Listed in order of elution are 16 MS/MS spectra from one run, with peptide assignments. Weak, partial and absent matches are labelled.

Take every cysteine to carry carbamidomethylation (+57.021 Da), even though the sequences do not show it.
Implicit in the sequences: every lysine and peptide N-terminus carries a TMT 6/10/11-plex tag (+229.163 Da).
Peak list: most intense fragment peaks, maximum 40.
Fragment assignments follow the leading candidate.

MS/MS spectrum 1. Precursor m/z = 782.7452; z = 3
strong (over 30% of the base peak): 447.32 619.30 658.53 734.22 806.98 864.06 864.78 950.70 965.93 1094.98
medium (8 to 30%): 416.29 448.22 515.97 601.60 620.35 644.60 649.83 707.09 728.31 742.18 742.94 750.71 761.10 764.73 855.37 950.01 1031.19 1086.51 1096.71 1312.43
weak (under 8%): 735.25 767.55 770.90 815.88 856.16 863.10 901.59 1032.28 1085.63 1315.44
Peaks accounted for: 447.32 (y2 +AK) | 619.30 (y4 +GD) | 734.22 (y5 +N[Deamidated]) | 965.93 (y15^2) | 644.60 (y15^3) | 416.29 (b2 +AD) | 901.59 (b5 +AGK) | 1315.44 (b9) | 658.53 (b9^2) | 707.09 (b10^2 +P) | 742.18 (b11^2 +A) | 806.98 (b12^2 +E) | 864.78 (b13^2 +N[Deamidated]) | 950.70 (b15^2 +GD) | 855.37 (b13-H2O^2) | 515.97 (b6^2 or y8^2) | 601.60 (b8^2 or y13^3) | 448.22 (y2 M+1) | 620.35 (y4 M+1) | 735.25 (y5 M+1)
Match: ADAGKEGNNPAEN[Deamidated]GDAK, 95%
Precursor mass error: +3.0 ppm
Explained intensity: 66%
Protein match: Non-histone chromosomal protein HMG-17 (HMGN2, P05204)

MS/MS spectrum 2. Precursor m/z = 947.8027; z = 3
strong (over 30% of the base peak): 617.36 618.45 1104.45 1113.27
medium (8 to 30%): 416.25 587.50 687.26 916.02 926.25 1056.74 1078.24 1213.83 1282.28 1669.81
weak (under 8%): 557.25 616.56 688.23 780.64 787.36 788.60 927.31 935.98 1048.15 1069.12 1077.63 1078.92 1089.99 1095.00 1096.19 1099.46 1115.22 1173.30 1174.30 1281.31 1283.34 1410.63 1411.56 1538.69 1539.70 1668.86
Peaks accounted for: 617.36 (y4) | 787.36 (y6 +GI) | 587.50 (y10^2) | 780.64 (y15^2) | 1078.24 (y22^2) | 1213.83 (y25^2 +P[Oxidation]GT) | 416.25 (b2 +GE) | 687.26 (b5 +P[Oxidation]GT) | 1282.28 (b12) | 1410.63 (b14 +GA) | 1668.86 (b17 +SGN) | 1056.74 (b22^2) | 1113.27 (b23^2 +I) | 1069.12 (y22-H2O^2) | 926.25 (b8-H2O) | 1104.45 (b23-H2O^2) | 618.45 (y4 M+1) | 688.23 (b5 M+1) | 927.31 (b8-H2O M+1) | 1283.34 (b12 M+1) | 1411.56 (b14 M+1) | 1669.81 (b17 M+1)
Match: GEP[Oxidation]GTP[Oxidation]GSP[Oxidation]GPAGASGNP[Oxidation]GTDGIP[Oxidation]GAK, 35%

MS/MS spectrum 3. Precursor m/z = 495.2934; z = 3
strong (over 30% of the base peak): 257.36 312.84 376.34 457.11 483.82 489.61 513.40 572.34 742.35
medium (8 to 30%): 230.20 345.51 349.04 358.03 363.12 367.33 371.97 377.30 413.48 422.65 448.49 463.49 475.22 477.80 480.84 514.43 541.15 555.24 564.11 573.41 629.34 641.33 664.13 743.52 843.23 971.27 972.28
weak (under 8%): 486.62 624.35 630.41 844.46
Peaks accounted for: 376.34 (y1 +K) | 513.40 (y2 +H) | 257.36 (y2^2) | 641.33 (y3 +Q) | 572.34 (b3 +NIN[Deamidated]) | 629.34 (b4 +G) | 422.65 (b6^2 +IT) | 486.62 (b7^2 +Q) | 624.35 (y3-NH3) | 413.48 (b6-H2O^2) | 371.97 (y4^2 or b5^2) | 457.11 (y6^2 or b2) | 555.24 (b3-NH3 or b8^2) | 742.35 (y4 or b5) | 489.61 (prec-H2O^3) | 377.30 (y1 M+1) | 573.41 (b3 M+1) | 630.41 (b4 M+1)
Match: NIN[Deamidated]GITQHK, 95%; or N[Deamidated]INGITQHK, 5%
Precursor mass error: +1.6 ppm
Explained intensity: 63%
Protein match: Serrate RNA effector molecule homolog (SRRT, Q9BXP5)

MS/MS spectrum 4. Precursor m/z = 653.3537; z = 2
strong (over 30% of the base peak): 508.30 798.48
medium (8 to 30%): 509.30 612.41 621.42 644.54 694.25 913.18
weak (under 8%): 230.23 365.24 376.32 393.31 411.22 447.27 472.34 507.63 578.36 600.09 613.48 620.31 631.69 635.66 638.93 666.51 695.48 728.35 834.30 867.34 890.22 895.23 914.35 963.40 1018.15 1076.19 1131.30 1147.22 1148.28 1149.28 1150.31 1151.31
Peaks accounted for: 612.41 (y5) | 798.48 (y7 +GE) | 913.18 (y8 +N[Deamidated]) | 393.31 (b1 +Y) | 508.30 (b2 +N[Deamidated]) | 694.25 (b4 +GE) | 890.22 (b6 +PV) | 365.24 (a1) | 644.54 (prec-H2O^2) | 509.30 (b2 M+1) | 613.48 (y5 M+1) | 914.35 (y8 M+1)
Match: YN[Deamidated]GEPVQIR, 99%
Precursor mass error: +0.1 ppm
Explained intensity: 70%
Protein match: Villin-1 (VIL1, P09327)

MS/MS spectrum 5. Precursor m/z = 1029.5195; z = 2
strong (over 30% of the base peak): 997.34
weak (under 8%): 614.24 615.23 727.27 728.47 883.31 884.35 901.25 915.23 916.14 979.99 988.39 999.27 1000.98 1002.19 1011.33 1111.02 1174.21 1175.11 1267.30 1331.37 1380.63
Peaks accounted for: 614.24 (b5) | 727.27 (b6 +L) | 883.31 (b8 +GV) | 997.34 (b9-NH3) | 884.35 (b8 M+1)
Match: AGGAQLGVMQGPMGPM[Oxidation]GPR at M+1, 15%; or AGGAQLGVMQGPM[Oxidation]GPMGPR at M+1, 10%; or AGGAQLGVMQGPMGP[Oxidation]MGPR at M+1, 5%; or AGGAQLGVMQGPMGPMGP[Oxidation]R at M+1, 5%

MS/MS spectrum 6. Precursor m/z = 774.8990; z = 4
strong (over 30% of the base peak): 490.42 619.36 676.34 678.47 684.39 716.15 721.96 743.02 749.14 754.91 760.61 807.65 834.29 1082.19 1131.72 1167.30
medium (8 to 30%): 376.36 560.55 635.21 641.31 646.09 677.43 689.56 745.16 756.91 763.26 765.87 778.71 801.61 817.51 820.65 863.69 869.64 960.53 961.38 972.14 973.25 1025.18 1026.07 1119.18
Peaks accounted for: 376.36 (y1 +K) | 490.42 (y2 +N) | 619.36 (y3 +E) | 676.34 (y4 +G) | 763.26 (y5 +S) | 834.29 (y6 +A) | 960.53 (y14^2) | 689.56 (b12^2) | 961.38 (b15^2 +EGK) | 1082.19 (b17^2 +EL) | 1131.72 (b18^2 +V) | 1167.30 (b19^2 +A) | 677.43 (y4 M+1)
Match: DGPGETDAFGNSEGKELVASGENK at M+1, 98%
Explained intensity: 35%
Protein match: Glutaminase kidney isoform, mitochondrial (GLS, O94925)

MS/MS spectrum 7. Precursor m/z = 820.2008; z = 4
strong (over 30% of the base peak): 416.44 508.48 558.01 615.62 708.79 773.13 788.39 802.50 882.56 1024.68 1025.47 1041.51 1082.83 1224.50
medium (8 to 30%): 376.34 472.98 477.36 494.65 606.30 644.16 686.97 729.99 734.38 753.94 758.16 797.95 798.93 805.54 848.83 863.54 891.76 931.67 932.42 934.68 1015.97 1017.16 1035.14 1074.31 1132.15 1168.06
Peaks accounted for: 376.34 (y1 +K) | 477.36 (y2 +T) | 606.30 (y3 +E) | 734.38 (y4 +Q) | 863.54 (y5 +E) | 882.56 (y11^2) | 932.42 (y12^2 +V) | 1025.47 (y14^2 +GE) | 1082.83 (y15^2 +N[Deamidated]) | 1132.15 (y16^2 +V) | 1168.06 (y17^2 +A) | 1224.50 (y18^2 +I) | 416.44 (b3^2 +KED) | 472.98 (b4^2 +I) | 508.48 (b5^2 +A) | 558.01 (b6^2 +V) | 615.62 (b7^2 +N[Deamidated]) | 644.16 (b8^2 +G) | 708.79 (b9^2 +E) | 758.16 (b10^2 +V) | 686.97 (b13^3 +EGK) | 729.99 (b14^3 +E) | 934.68 (b19^3) | 848.83 (b17^3 or y19-H2O^3)
Match: KEDIAVN[Deamidated]GEVEGKEEVEQETK, 98%
Precursor mass error: -0.2 ppm
Explained intensity: 65%
Protein match: Neurofilament medium polypeptide (NEFM, P07197)

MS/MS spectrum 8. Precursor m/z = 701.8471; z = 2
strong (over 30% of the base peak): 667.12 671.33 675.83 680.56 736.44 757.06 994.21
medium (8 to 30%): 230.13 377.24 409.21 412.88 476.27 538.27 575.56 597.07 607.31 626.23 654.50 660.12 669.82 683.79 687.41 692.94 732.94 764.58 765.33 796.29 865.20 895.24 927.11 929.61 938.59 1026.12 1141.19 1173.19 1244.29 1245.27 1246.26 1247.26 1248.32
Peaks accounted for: 409.21 (y3 +FSR) | 538.27 (y4 +E) | 667.12 (y5 +E) | 796.29 (y6 +Q[Deamidated]) | 927.11 (y7 +M) | 1026.12 (y8 +V) | 377.24 (b1 +F) | 476.27 (b2 +V) | 607.31 (b3 +M) | 736.44 (b4 +Q[Deamidated]) | 865.20 (b5 +E) | 994.21 (b6 +E) | 692.94 (prec-H2O^2)
Match: FVMQ[Deamidated]EEFSR, 99%
Precursor mass error: -0.4 ppm
Explained intensity: 34%
Protein match: Protein disulfide-isomerase A3 (PDIA3, P30101)

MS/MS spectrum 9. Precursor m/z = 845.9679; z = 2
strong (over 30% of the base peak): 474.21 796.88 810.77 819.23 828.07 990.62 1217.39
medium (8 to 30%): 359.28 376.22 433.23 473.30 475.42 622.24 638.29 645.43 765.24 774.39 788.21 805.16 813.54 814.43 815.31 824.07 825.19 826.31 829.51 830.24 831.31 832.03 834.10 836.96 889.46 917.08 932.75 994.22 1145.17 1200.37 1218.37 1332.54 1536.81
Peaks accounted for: 376.22 (y1 +K) | 433.23 (y2 +G) | 645.43 (y4 +VL) | 774.39 (y5 +E) | 990.62 (y7 +SE) | 1217.39 (y9 +NL) | 1332.54 (y10 +N[Deamidated]) | 474.21 (b2 +EN[Deamidated]) | 788.21 (b5 +NLS) | 359.28 (b1 or y1-NH3) | 836.96 (prec-H2O^2) | 1218.37 (y9 M+1)
Match: EN[Deamidated]NLSEEVLGK, 65%; or ENN[Deamidated]LSEEVLGK, 35%
Protein match: Disks large-associated protein 4 (DLGAP4, Q9Y2H0)

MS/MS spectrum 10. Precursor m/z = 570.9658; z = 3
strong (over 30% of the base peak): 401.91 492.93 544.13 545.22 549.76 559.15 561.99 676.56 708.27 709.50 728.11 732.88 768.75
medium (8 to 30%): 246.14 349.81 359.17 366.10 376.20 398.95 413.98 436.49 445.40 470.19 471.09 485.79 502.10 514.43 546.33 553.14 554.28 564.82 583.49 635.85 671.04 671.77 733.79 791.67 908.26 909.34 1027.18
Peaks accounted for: 246.14 (y2 +AR) | 359.17 (y3 +L) | 708.27 (y5 +YW) | 908.26 (y7 +SL) | 401.91 (b6^2) | 445.40 (b7^2 +S) | 502.10 (b8^2 +L) | 583.49 (b9^2 +Y) | 676.56 (b10^2 +W) | 732.88 (b11^2 +L) | 768.75 (b12^2 +A) | 471.09 (b3-H2O) | 492.93 (b8-H2O^2) | 564.82 (prec-H2O^3)
Match: GSDQNASLYWLAR at M+1, 90%
Explained intensity: 44%
Protein match: ATPase WRNIP1 (WRNIP1, Q96S55)

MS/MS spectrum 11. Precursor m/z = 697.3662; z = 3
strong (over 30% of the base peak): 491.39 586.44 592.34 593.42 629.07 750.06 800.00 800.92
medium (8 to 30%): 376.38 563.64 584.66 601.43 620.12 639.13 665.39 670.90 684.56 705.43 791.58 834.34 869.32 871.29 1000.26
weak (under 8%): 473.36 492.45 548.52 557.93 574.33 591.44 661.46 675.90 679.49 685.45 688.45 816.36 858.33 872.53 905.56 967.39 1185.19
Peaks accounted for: 376.38 (y1 +K) | 491.39 (y2 +D) | 592.34 (y3 +T) | 705.43 (y4 +I) | 834.34 (y5 +E) | 905.56 (y6 +A) | 586.44 (b3 +QDL) | 869.32 (b6 +PN[Deamidated]A) | 1000.26 (b7 +M) | 557.93 (b8^2 +N) | 593.42 (b9^2 +A) | 629.07 (b10^2 +A) | 750.06 (b12^2 +EI) | 574.33 (y3-H2O) | 688.45 (y4-NH3) | 816.36 (y5-H2O) | 665.39 (b4-H2O) | 620.12 (b10-H2O^2) | 684.56 (b11-H2O^2) | 791.58 (b13-H2O^2) | 492.45 (y2 M+1)
Match: QDLPN[Deamidated]AMNAAEITDK, 85%; or QDLPNAMN[Deamidated]AAEITDK, 10%
Precursor mass error: +0.0 ppm
Explained intensity: 67%

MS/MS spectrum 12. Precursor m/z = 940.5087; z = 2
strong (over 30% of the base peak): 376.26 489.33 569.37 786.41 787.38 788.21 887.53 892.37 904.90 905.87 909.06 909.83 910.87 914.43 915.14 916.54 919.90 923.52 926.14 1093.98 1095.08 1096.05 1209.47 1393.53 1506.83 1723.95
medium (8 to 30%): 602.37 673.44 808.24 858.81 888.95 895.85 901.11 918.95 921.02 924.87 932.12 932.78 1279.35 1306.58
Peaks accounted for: 376.26 (y1 +K) | 489.33 (y2 +I) | 602.37 (y3 +L) | 673.44 (y4 +A) | 786.41 (y5 +I)
Match: SCVACGN[Deamidated]DIALIK, 25%

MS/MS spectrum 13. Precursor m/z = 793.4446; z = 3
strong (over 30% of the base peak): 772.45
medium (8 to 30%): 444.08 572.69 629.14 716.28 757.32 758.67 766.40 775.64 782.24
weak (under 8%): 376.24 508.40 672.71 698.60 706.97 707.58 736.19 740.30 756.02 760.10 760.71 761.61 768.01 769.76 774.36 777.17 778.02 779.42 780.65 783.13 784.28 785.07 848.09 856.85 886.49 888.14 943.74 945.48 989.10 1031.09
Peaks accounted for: 886.49 (b4) | 444.08 (b4^2) | 572.69 (b6^2 +EQ) | 629.14 (b7^2 +L) | 716.28 (b9^2 +SS) | 943.74 (b13^2)
Match: KLADEQLSSVIQDM[Oxidation]AVR at M+1, 98%
Explained intensity: 15%
Protein match: sn-1-specific diacylglycerol lipase ABHD11 (ABHD11, Q8NFV4)

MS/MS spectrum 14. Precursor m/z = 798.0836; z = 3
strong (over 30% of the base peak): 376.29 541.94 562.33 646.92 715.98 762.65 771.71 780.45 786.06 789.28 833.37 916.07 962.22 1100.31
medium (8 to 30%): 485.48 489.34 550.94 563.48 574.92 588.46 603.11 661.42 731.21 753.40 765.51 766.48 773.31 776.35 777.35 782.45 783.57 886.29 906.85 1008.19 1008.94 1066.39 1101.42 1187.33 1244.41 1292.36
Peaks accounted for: 376.29 (y1 +K) | 562.33 (y2 +W) | 661.42 (y3 +V) | 833.37 (y5 +N[Deamidated]G) | 962.22 (y6 +E) | 574.92 (y7^2 +W) | 603.11 (y8^2 +G) | 1292.36 (y9 +S) | 646.92 (y9^2) | 886.29 (b6) | 1100.31 (b8 +TI) | 550.94 (b8^2) | 1244.41 (b10 +SG) | 715.98 (b11^2 +W) | 780.45 (b12^2 +E) | 916.07 (b15^2 +N[Deamidated]GV) | 1008.94 (b16^2 +W) | 541.94 (b8-H2O^2) | 906.85 (b15-H2O^2) | 563.48 (y2 M+1) | 1101.42 (b8 M+1)
Match: VSNNNQTISGWEN[Deamidated]GVWK, 95%
Precursor mass error: +2.7 ppm
Explained intensity: 62%
Protein match: Peptide-N(4)-(N-acetyl-beta-glucosaminyl)asparagine amidase (NGLY1, Q96IV0)

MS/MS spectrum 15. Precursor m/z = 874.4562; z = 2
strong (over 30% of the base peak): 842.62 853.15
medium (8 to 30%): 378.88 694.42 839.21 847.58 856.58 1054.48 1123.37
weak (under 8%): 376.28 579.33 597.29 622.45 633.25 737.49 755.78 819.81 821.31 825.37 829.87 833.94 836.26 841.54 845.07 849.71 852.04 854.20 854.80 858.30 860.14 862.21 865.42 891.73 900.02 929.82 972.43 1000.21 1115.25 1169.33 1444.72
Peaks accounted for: none
Match: unassigned

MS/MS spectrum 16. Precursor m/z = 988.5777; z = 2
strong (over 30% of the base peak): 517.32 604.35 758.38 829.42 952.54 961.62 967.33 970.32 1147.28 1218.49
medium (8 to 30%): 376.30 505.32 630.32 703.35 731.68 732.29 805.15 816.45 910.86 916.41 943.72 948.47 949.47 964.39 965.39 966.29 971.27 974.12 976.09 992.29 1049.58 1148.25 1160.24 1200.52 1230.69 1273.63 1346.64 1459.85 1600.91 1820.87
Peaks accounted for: 376.30 (y1 +K) | 505.32 (y2 +E) | 604.35 (y3 +V) | 703.35 (y4 +V) | 816.45 (y5 +L) | 1147.28 (y8 +YPA) | 1218.49 (y9 +A) | 1346.64 (y10 +Q) | 1459.85 (y11 +L) | 517.32 (b3 +SAE) | 630.32 (b4 +L) | 758.38 (b5 +Q) | 829.42 (b6 +A) | 992.29 (b7 +Y) | 1273.63 (b10 +PAL) | 1600.91 (b13 +VVE) | 964.39 (a7) | 1148.25 (y8 M+1)
Match: SAELQAYPALVVEK, 99%
Precursor mass error: +0.6 ppm
Explained intensity: 54%
Protein match: DNA-dependent protein kinase catalytic subunit (PRKDC, P78527)

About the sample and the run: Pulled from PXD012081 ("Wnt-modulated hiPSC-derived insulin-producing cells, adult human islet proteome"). Origin (species): Homo sapiens. Recorded for this sample: run type: fraction series; material: hiPSC-derived pancreatic endocrine cells and adult pancreatic islets (mixed in TMT pool); extract: basic pH reversed-phase peptide fraction. Cleavage enzyme: trypsin. The mass spectrometer used was Orbitrap Fusion, with CID as the fragmentation method. MS2 resolution: low (0.5 m/z tolerance).